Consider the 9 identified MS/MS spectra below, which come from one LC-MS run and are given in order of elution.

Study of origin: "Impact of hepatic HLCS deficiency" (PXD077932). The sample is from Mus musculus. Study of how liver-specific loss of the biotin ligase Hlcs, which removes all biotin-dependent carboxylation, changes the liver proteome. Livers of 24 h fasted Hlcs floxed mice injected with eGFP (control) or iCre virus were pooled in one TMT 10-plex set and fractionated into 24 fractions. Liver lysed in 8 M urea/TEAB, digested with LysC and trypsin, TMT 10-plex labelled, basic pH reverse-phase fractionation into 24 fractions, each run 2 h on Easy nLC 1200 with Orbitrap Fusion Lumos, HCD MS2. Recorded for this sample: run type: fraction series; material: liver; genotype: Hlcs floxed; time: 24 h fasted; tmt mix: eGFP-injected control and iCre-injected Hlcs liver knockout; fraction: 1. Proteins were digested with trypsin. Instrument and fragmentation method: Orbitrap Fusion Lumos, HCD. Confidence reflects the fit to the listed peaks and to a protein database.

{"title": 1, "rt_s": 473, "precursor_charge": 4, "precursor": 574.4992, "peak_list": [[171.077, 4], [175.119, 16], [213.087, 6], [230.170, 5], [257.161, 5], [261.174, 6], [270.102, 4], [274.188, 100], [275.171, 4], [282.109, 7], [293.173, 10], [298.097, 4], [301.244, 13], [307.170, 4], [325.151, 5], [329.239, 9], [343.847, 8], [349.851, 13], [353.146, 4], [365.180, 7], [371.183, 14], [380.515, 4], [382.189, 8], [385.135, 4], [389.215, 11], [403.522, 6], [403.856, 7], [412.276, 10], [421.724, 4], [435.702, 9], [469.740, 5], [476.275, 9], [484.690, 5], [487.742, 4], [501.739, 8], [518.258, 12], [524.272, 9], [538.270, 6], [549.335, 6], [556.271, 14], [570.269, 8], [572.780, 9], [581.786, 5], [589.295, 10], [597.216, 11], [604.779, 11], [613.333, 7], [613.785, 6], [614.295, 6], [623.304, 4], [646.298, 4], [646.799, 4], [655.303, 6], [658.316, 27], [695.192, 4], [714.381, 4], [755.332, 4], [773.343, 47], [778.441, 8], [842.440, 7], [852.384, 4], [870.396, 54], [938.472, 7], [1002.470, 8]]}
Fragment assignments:
| m/z | ion |
|---|---|
| 175.119 | y1+ |
| 274.188 | y2+ |
| 389.215 | y3+ |
| 518.258 | y4+ |
| 589.295 | y5+ |
| 484.690 | y8++ |
| 329.239 | b1+ |
| 476.275 | b2+ |
| 613.333 | b3+ |
| 307.170 | b3++ |
| 714.381 | b4+ |
| 842.440 | b5+ |
| 421.724 | b5++ |
| 1002.470 | b6+ |
| 501.739 | b6++ |
| 570.269 | b7++ |
| 380.515 | b7+++ |
| 613.785 | b8++ |
| 257.161 | y2-NH3+ |
| 658.316 | y6-H3PO4+ |
| 773.343 | y7-H3PO4+ |
| 870.396 | y8-H3PO4+ |
| 435.702 | y8-H3PO4++ |
| 412.276 | b2-CH4SO+ |
| 549.335 | b3-CH4SO+ |
| 778.441 | b5-CH4SO+ |
| 938.472 | b6-CH4SO+ |
| 604.779 | b8-H2O++ |
| 655.303 | b9-H2O++ |
| 301.244 | a1+ |
| 213.087 | int PD |
| 270.102 | int C[+57.0215]H-CO |
| 298.097 | int C[+57.0215]H |
| 695.192 | int PDS[+79.9663]AED |
| 230.170 | tag ion |
Hits:
* [+229.1629]-VM[+15.9949]HTQC[+57.0215]HSTPDS[+79.9663]AEDVR, confident, 99%
Modifications: a TMT 6/10/11-plex tag on the N-terminus, oxidation on M2, carbamidomethylation on C6 and phosphorylation on S12

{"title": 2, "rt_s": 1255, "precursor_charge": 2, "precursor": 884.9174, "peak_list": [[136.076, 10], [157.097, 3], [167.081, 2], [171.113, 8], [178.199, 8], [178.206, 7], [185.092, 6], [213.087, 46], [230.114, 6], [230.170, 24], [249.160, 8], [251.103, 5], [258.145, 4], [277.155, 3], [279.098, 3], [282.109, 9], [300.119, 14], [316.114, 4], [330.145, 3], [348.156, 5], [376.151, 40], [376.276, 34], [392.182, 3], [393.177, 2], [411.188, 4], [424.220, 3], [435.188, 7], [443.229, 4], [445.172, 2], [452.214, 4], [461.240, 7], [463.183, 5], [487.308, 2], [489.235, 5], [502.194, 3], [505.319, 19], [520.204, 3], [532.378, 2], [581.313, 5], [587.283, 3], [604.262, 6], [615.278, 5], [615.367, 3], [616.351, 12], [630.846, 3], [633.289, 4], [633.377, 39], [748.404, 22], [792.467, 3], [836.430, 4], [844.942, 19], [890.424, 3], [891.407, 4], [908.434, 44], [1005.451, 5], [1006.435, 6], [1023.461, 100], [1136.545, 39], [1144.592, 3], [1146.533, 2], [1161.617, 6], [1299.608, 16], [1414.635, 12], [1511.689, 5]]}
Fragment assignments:
| m/z | ion |
|---|---|
| 376.276 | y1+ |
| 505.319 | y2+ |
| 633.377 | y3+ |
| 748.404 | y4+ |
| 908.434 | y5+ |
| 1023.461 | y6+ |
| 1136.545 | y7+ |
| 1299.608 | y8+ |
| 1414.635 | y9+ |
| 1511.689 | y10+ |
| 171.113 | b2+ |
| 258.145 | b3+ |
| 633.289 | b6+ |
| 487.308 | y2-H2O+ |
| 615.367 | y3-H2O+ |
| 616.351 | y3-NH3+ |
| 890.424 | y5-H2O+ |
| 891.407 | y5-NH3+ |
| 1005.451 | y6-H2O+ |
| 1006.435 | y6-NH3+ |
| 452.214 | b5-H2O+ |
| 615.278 | b6-H2O+ |
| 157.097 | int SP-CO |
| 167.081 | int SP-H2O |
| 185.092 | int SP |
| 213.087 | int PD |
| 249.160 | int YI-CO |
| 251.103 | int DY-CO |
| 277.155 | int YI |
| 279.098 | int DY |
| 282.109 | int SPD-H2O |
| 300.119 | int SPD |
| 376.151 | int PDY |
| 392.182 | int DYI |
| 463.183 | int SPDY |
| 489.235 | int PDYI |
| 604.262 | int PDYID |
| 136.076 | Y immonium |
| 230.170 | tag ion |
Hits:
* LGSPDYIDC[+57.0215]DQEK[+229.1629], confident, 99%
Modifications: carbamidomethylation on C9 and a TMT 6/10/11-plex tag on K13

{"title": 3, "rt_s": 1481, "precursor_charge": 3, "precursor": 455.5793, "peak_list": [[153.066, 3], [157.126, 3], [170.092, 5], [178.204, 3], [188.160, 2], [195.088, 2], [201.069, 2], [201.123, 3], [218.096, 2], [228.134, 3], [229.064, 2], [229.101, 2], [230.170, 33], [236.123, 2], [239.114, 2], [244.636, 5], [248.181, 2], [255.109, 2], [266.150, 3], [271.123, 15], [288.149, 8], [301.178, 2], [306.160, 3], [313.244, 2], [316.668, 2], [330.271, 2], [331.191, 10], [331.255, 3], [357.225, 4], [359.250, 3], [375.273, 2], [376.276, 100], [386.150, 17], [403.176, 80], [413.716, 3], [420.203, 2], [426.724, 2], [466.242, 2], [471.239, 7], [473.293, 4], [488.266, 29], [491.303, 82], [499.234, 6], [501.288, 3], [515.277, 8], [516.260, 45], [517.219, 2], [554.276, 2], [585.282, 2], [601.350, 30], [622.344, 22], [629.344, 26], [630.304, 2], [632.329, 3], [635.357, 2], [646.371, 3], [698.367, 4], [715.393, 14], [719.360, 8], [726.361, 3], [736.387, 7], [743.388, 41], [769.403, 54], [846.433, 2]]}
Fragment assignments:
| m/z | ion |
|---|---|
| 376.276 | y1+ |
| 491.303 | y2+ |
| 622.344 | y3+ |
| 736.387 | y4+ |
| 288.149 | b2+ |
| 403.176 | b3+ |
| 516.260 | b4+ |
| 629.344 | b5+ |
| 743.388 | b6+ |
| 359.250 | y1-NH3+ |
| 473.293 | y2-H2O+ |
| 719.360 | y4-NH3+ |
| 271.123 | b2-NH3+ |
| 386.150 | b3-NH3+ |
| 499.234 | b4-NH3+ |
| 726.361 | b6-NH3+ |
| 488.266 | a4+ |
| 601.350 | a5+ |
| 715.393 | a6+ |
| 228.134 | int LN |
| 230.170 | tag ion |
Hits:
* MRDILNMDK[+229.1629], confident, 99%
Modifications: a TMT 6/10/11-plex tag on K9

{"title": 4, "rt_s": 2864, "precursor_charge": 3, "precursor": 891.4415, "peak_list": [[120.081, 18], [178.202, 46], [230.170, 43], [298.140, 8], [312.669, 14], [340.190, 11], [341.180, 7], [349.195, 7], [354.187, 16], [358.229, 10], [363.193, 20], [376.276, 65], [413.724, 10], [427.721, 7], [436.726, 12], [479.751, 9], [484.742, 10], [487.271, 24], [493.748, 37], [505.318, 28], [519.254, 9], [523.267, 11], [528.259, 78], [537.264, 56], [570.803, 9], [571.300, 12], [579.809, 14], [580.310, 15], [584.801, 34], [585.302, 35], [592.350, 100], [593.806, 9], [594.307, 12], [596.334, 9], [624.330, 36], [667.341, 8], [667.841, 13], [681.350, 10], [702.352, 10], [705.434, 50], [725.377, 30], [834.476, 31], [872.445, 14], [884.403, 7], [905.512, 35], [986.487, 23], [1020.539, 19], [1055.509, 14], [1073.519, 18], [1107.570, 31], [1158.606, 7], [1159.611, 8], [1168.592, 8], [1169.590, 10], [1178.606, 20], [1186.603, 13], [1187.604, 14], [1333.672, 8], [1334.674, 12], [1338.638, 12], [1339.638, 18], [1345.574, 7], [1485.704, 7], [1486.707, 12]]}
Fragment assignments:
| m/z | ion |
|---|---|
| 376.276 | y1+ |
| 505.318 | y2+ |
| 592.350 | y3+ |
| 705.434 | y4+ |
| 834.476 | y5+ |
| 905.512 | y6+ |
| 1020.539 | y7+ |
| 1107.570 | y8+ |
| 1178.606 | y9+ |
| 1338.638 | y10+ |
| 1485.704 | y11+ |
| 358.229 | b1+ |
| 487.271 | b2+ |
| 624.330 | b3+ |
| 312.669 | b3++ |
| 725.377 | b4+ |
| 363.193 | b4++ |
| 872.445 | b5+ |
| 436.726 | b5++ |
| 986.487 | b6+ |
| 493.748 | b6++ |
| 1073.519 | b7+ |
| 537.264 | b7++ |
| 1186.603 | b8+ |
| 593.806 | b8++ |
| 1333.672 | b9+ |
| 667.341 | b9++ |
| 354.187 | b4-H2O++ |
| 427.721 | b5-H2O++ |
| 484.742 | b6-H2O++ |
| 1055.509 | b7-H2O+ |
| 528.259 | b7-H2O++ |
| 1168.592 | b8-H2O+ |
| 584.801 | b8-H2O++ |
| 596.334 | a3+ |
| 1158.606 | a8+ |
| 120.081 | F immonium |
| 230.170 | tag ion |
| 585.302 | b8-H2O++ isotope |
| 594.307 | b8++ isotope |
| 667.841 | b9++ isotope |
| 1159.611 | a8+ isotope |
| 1169.590 | b8-H2O+ isotope |
| 1187.604 | b8+ isotope |
| 1334.674 | b9+ isotope |
| 1339.638 | y10+ isotope |
| 1486.707 | y11+ isotope |
Hits:
* [+229.1629]-QEHTFNSLFC[+57.0215]ASDAEISEK[+229.1629] isolated at M+1, confident, 99%
Modifications: a TMT 6/10/11-plex tag on the N-terminus, carbamidomethylation on C10 and a TMT 6/10/11-plex tag on K19

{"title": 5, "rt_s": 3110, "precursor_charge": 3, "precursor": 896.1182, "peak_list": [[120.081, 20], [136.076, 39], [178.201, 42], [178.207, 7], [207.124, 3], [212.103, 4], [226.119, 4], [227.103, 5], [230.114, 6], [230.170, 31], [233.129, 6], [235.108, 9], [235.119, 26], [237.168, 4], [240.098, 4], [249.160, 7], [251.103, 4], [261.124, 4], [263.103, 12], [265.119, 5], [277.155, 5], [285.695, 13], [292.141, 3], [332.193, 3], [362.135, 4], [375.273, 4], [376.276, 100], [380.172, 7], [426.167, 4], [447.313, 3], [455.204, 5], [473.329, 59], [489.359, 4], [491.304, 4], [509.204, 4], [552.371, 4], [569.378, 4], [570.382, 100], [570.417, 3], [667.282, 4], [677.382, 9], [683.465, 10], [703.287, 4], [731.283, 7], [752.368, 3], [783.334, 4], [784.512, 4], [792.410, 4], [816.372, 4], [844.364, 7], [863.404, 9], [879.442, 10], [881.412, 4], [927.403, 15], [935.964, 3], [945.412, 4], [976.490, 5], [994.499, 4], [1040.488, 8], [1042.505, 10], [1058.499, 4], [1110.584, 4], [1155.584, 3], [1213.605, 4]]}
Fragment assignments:
| m/z | ion |
|---|---|
| 376.276 | y1+ |
| 473.329 | y2+ |
| 237.168 | y2++ |
| 570.382 | y3+ |
| 285.695 | y3++ |
| 683.465 | y4+ |
| 784.512 | y5+ |
| 263.103 | b2+ |
| 426.167 | b3+ |
| 783.334 | b6+ |
| 552.371 | y3-H2O+ |
| 509.204 | b4-H2O+ |
| 235.108 | a2+ |
| 207.124 | int PH-CO |
| 212.103 | int TQ-H2O |
| 230.114 | int TQ |
| 235.119 | int PH |
| 249.160 | int YI-CO |
| 265.119 | int YT |
| 277.155 | int YI |
| 292.141 | int PHG |
| 455.204 | int PHGY |
| 731.283 | int PHGYM[+15.9949]E |
| 120.081 | F immonium |
| 136.076 | Y immonium |
| 230.170 | tag ion |
Hits:
* FDYTQQYIPHGYM[+15.9949]ELTIPPK[+229.1629], fairly confident, 90%
Modifications: oxidation on M13 and a TMT 6/10/11-plex tag on K20

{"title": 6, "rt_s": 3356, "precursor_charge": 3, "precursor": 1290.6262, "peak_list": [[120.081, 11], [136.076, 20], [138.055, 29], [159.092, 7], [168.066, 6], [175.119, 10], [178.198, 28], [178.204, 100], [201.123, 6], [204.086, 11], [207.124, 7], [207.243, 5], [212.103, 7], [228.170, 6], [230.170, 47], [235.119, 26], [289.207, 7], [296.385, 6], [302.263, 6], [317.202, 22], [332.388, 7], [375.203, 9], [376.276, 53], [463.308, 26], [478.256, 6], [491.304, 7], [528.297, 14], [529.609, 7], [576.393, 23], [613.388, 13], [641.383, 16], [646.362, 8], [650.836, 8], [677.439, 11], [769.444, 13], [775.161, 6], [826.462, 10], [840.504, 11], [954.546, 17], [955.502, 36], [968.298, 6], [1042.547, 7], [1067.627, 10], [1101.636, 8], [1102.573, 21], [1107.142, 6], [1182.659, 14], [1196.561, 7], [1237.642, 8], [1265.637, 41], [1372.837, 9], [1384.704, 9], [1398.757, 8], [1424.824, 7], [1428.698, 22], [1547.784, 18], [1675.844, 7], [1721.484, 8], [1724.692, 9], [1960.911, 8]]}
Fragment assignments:
| m/z | ion |
|---|---|
| 376.276 | y1+ |
| 463.308 | y2+ |
| 576.393 | y3+ |
| 677.439 | y4+ |
| 840.504 | y5+ |
| 954.546 | y6+ |
| 1067.627 | y7+ |
| 1182.659 | y8+ |
| 1547.784 | y11+ |
| 1675.844 | y12+ |
| 317.202 | b1+ |
| 528.297 | b3+ |
| 641.383 | b4+ |
| 769.444 | b5+ |
| 826.462 | b6+ |
| 955.502 | b7+ |
| 1102.573 | b8+ |
| 1265.637 | b9+ |
| 1428.698 | b10+ |
| 1196.561 | b19-NH3++ |
| 289.207 | a1+ |
| 613.388 | a4+ |
| 1237.642 | a9+ |
| 201.123 | int IS |
| 207.124 | int PH-CO |
| 212.103 | int PN |
| 235.119 | int PH |
| 120.081 | F immonium |
| 136.076 | Y immonium |
| 230.170 | tag ion |
Hits:
* [+229.1629]-SPNIQGEFYYISDDTPHQSYDDLNYTLSK[+229.1629] isolated at M+1, confident, 99%
Modifications: a TMT 6/10/11-plex tag on the N-terminus and a TMT 6/10/11-plex tag on K29

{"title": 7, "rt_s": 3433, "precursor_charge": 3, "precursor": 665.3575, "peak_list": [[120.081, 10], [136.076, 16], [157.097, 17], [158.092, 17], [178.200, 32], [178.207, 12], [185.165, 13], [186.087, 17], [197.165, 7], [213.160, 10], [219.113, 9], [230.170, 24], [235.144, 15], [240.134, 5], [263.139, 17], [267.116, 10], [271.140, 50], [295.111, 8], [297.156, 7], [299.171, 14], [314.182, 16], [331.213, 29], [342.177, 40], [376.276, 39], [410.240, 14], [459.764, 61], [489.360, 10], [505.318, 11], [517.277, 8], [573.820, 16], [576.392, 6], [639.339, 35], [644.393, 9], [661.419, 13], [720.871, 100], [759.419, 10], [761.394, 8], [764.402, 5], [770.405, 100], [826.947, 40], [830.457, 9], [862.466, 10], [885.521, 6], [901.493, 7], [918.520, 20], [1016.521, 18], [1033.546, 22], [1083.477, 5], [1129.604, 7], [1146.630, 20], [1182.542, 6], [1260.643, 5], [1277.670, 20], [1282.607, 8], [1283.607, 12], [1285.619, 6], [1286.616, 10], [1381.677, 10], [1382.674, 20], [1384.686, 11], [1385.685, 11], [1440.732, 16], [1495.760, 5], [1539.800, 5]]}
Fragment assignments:
| m/z | ion |
|---|---|
| 376.276 | y1+ |
| 505.318 | y2+ |
| 661.419 | y3+ |
| 331.213 | y3++ |
| 918.520 | y6+ |
| 459.764 | y6++ |
| 1033.546 | y7+ |
| 517.277 | y7++ |
| 1146.630 | y8+ |
| 573.820 | y8++ |
| 1277.670 | y9+ |
| 639.339 | y9++ |
| 1440.732 | y10+ |
| 720.871 | y10++ |
| 1539.800 | y11+ |
| 770.405 | y11++ |
| 826.947 | y12++ |
| 862.466 | y13++ |
| 157.097 | b2+ |
| 271.140 | b3+ |
| 342.177 | b4+ |
| 644.393 | y3-NH3+ |
| 759.419 | y4-NH3+ |
| 830.457 | y5-NH3+ |
| 901.493 | y6-NH3+ |
| 1016.521 | y7-NH3+ |
| 1129.604 | y8-NH3+ |
| 1260.643 | y9-NH3+ |
| 761.394 | y11-H2O++ |
| 314.182 | a4+ |
| 158.092 | int NA-CO |
| 185.165 | int IV-CO |
| 186.087 | int NA |
| 213.160 | int IV |
| 235.144 | int VY-CO |
| 263.139 | int VY |
| 267.116 | int YM-CO |
| 295.111 | int YM |
| 299.171 | int NAI |
| 136.076 | Y immonium |
| 230.170 | tag ion |
Hits:
* GVNAIVYMIDAADREK[+229.1629], confident, 99%
Modifications: a TMT 6/10/11-plex tag on K16

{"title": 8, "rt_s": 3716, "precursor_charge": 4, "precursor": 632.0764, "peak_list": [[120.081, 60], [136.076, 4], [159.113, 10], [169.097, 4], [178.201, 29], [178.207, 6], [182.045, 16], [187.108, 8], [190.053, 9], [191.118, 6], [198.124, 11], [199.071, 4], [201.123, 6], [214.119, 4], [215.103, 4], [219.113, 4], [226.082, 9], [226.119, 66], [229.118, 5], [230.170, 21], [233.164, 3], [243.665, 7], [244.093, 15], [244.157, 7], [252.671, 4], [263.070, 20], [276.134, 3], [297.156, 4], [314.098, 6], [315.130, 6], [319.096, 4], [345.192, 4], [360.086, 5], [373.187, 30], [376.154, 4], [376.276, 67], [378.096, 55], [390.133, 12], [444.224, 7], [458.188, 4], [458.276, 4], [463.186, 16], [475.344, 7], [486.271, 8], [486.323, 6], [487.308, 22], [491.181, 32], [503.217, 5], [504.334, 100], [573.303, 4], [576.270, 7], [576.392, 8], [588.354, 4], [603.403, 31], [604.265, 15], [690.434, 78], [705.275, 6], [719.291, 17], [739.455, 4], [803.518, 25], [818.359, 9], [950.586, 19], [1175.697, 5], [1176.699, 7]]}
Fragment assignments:
| m/z | ion |
|---|---|
| 376.276 | y1+ |
| 504.334 | y2+ |
| 252.671 | y2++ |
| 603.403 | y3+ |
| 690.434 | y4+ |
| 803.518 | y5+ |
| 950.586 | y6+ |
| 1175.697 | y8+ |
| 588.354 | y8++ |
| 263.070 | b2+ |
| 378.096 | b3+ |
| 491.181 | b4+ |
| 604.265 | b5+ |
| 719.291 | b6+ |
| 818.359 | b7+ |
| 486.323 | y2-H2O+ |
| 487.308 | y2-NH3+ |
| 244.157 | y2-NH3++ |
| 199.071 | b2-CH4SO+ |
| 314.098 | b3-CH4SO+ |
| 360.086 | b3-H2O+ |
| 463.186 | a4+ |
| 576.270 | a5+ |
| 159.113 | int SV-CO |
| 169.097 | int AP |
| 187.108 | int SV |
| 191.118 | int AF-CO |
| 198.124 | int PQ-CO |
| 201.123 | int LS |
| 214.119 | int VN |
| 215.103 | int DV |
| 219.113 | int AF |
| 226.082 | int NE-H2O |
| 226.119 | int PQ |
| 229.118 | int DL |
| 244.093 | int NE |
| 276.134 | int QF |
| 297.156 | int APQ |
| 315.130 | int NEA |
| 373.187 | int PQF |
| 376.154 | int M[+15.9949]DL |
| 444.224 | int FAPQ |
| 458.188 | int DVNE |
| 486.271 | int PQFL |
| 573.303 | int PQFLS |
| 120.081 | F immonium |
| 230.170 | tag ion |
| 1176.699 | y8+ isotope |
Hits:
* DM[+15.9949]DLIDVNEAFAPQFLSVQK[+229.1629], confident, 99%
Modifications: oxidation on M2 and a TMT 6/10/11-plex tag on K20

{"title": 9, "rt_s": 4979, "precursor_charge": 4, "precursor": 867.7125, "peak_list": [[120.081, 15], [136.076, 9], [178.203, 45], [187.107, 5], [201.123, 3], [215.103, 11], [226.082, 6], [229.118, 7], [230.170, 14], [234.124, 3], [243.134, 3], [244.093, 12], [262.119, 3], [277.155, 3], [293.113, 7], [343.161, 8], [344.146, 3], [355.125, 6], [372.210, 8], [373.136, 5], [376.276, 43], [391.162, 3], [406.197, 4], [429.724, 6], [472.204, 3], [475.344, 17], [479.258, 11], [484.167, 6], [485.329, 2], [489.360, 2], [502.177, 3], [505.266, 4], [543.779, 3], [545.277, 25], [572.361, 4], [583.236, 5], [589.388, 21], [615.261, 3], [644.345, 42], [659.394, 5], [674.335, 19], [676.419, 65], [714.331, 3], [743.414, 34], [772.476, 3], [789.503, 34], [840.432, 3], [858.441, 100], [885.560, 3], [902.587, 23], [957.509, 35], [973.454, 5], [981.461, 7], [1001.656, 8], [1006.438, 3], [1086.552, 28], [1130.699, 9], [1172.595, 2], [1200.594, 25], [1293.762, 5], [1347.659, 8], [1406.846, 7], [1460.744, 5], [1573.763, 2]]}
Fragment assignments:
| m/z | ion |
|---|---|
| 376.276 | y1+ |
| 475.344 | y2+ |
| 589.388 | y3+ |
| 676.419 | y4+ |
| 789.503 | y5+ |
| 902.587 | y6+ |
| 1001.656 | y7+ |
| 1130.699 | y8+ |
| 1293.762 | y9+ |
| 1406.846 | y10+ |
| 545.277 | b3+ |
| 644.345 | b4+ |
| 743.414 | b5+ |
| 858.441 | b6+ |
| 957.509 | b7+ |
| 1086.552 | b8+ |
| 1200.594 | b9+ |
| 1347.659 | b10+ |
| 1460.744 | b11+ |
| 572.361 | y3-NH3+ |
| 659.394 | y4-NH3+ |
| 772.476 | y5-NH3+ |
| 885.560 | y6-NH3+ |
| 840.432 | b6-H2O+ |
| 1172.595 | a9+ |
| 187.107 | int DV-CO |
| 201.123 | int IS |
| 215.103 | int DV |
| 226.082 | int EN-H2O |
| 229.118 | int VE |
| 234.124 | int NF-CO |
| 243.134 | int LE |
| 244.093 | int EN |
| 262.119 | int NF |
| 277.155 | int LY |
| 293.113 | int YE |
| 343.161 | int VEN |
| 344.146 | int EDV |
| 355.125 | int EEN-H2O |
| 373.136 | int EEN |
| 391.162 | int ENF |
| 406.197 | int LYE |
| 472.204 | int ENEV |
| 502.177 | int EENE |
| 505.266 | int EVLY |
| 120.081 | F immonium |
| 136.076 | Y immonium |
| 230.170 | tag ion |
Hits:
* [+229.1629]-AEDVVDVENFLEENEVLYEVLISNVK[+229.1629] isolated at M+1, confident, 99%
Modifications: a TMT 6/10/11-plex tag on the N-terminus and a TMT 6/10/11-plex tag on K26